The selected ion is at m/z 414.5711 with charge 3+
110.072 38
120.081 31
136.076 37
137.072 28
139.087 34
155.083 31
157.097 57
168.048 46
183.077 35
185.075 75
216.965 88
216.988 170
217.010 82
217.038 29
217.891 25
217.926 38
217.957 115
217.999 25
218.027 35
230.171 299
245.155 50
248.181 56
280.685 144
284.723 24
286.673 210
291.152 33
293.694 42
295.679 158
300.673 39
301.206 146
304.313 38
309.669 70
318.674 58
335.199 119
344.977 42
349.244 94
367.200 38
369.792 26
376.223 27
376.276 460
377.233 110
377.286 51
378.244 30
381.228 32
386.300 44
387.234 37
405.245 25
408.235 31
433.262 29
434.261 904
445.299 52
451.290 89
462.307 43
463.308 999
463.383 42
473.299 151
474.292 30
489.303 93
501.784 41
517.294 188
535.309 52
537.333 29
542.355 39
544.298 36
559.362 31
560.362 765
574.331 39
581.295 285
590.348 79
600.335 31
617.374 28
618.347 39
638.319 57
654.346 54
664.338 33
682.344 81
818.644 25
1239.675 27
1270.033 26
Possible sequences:
- [TMT6plex]-FGM[Oxidation]TPSK[TMT6plex] [0.99]
Calculated mass: 1240.6891 Da; Mass error: +1.9 ppm; From protein: Transitional endoplasmic reticulum ATPase (Vcp, P46462); Position in protein: 506-512; Protein's organism: Rattus norvegicus
Interpreted peaks: {"120.081": "imm F", "230.171": "cleaved tag", "280.685": "y3(2+)", "349.244": "a1", "376.276": "y1", "434.261": "b2", "445.299": "y2-H2O", "463.308": "y2", "517.294": "b3-CH4SO", "542.355": "y3-H2O", "560.362": "y3", "581.295": "b3", "618.347": "b4-CH4SO", "654.346": "a4", "664.338": "b4-H2O", "682.344": "b4"}

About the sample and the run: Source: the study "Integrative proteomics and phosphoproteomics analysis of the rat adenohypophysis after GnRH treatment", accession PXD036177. The sample analysed here came from Rattus norvegicus. Experimental condition: material: adenohypophysis; multiplexed conditions: negative control and GnRH (gonadorelin) treated. The proteins underwent trypsin digestion. Mass spectrometer: Q Exactive HF. Fragmentation method: HCD.